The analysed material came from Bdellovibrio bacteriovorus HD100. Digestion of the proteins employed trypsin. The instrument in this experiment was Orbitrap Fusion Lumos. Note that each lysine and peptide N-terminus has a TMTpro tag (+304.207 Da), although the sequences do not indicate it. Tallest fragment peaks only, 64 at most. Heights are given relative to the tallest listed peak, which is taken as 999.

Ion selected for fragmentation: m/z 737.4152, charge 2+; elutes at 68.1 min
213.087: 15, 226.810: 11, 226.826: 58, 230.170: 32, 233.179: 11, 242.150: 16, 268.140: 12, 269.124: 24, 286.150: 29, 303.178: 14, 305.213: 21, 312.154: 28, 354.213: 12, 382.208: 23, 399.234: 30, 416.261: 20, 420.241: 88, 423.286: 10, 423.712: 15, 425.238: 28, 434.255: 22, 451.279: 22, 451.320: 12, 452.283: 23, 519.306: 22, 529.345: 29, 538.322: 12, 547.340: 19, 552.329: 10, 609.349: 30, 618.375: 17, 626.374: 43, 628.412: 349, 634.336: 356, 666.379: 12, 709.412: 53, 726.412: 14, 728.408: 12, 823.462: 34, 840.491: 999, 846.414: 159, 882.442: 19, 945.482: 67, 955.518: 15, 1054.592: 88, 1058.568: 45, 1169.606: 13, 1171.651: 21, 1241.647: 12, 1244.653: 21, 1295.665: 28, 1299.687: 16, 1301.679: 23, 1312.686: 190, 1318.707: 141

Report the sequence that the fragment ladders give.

With a charge of 2+, the precursor at m/z 737.4152 amounts to 1472.816 Da as a neutral molecule.

Here is the y series, read from the C-terminus and starting from water plus a proton (19.018):
y2 303.178: +284.160 = tentatively Q + R, order unknown
y3 416.261: +113.083 = L/I
y4 529.345: +113.084 = L/I
y5 628.412: +99.067 = V
y7 840.491: +212.079 = tentatively D + P, order unknown
y8 955.518: +115.027 = D
y9 1054.592: +99.074 = V
Last y -> MH+ (whole peptide): 419.23 = D with the terminal +304.21

b series | from N-terminus | start H+ (1.007):
b1 420.241: +419.234 = D with the terminal +304.21
b2 519.306: +99.065 = V
b3 634.336: +115.030 = D
b5 846.414: +212.078 = tentatively D + P, order unknown
b6 945.482: +99.068 = V
b7 1058.568: +113.086 = L/I
b8 1171.651: +113.083 = L/I
From the last b ion to the whole peptide (MH+, less water): 284.16 = tentatively Q + R, order unknown

The steps fix DVD(212.078 Da)VLL(284.160 Da), where a mass stands for residues that they leave open. L is written for L/I.

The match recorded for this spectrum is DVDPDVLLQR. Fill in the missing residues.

212.078 = PD (calculated 212.080)
284.160 = QR (calculated 284.160)
Its calculated mass is 1472.816 Da, and the precursor gives 1472.816.

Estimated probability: 99%
Matched peaks:
ion	m/z
y7	840.491
b3	634.336
y5	628.412
b5	846.414
y9	1054.592
b1	420.241
b6	945.482
b7	1058.568
y7-NH3	823.462
y3-NH3	399.234
y4	529.345
y2-NH3	286.150
int PDVL	425.238
int VDP	312.154
b2	519.306
b8	1171.651
tag ion	305.213
y3	416.261
int LQ	242.150
y8	955.518
int DP	213.087
y2	303.178
y6-NH3	726.412
int PDVLLQ	666.379
int PDVLL	538.322
precursor-H2O^2	728.408